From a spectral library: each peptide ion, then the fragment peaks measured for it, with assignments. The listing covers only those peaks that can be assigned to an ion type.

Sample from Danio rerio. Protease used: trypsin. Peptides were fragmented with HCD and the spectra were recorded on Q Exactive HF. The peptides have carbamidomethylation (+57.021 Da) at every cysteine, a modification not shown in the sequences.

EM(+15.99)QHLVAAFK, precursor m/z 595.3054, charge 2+
110.072|0.19 immonium H,
120.081|1.00 immonium F,
129.103|0.62 y1-H2O,
130.087|0.31 y1-NH3,
147.113|0.65 y1,
294.182|0.16 y2,
436.257|0.14 y4,
586.301|0.41 parent-H2O^2,
648.408|0.11 y6,
785.468|0.14 y7
Estimated probability: 98%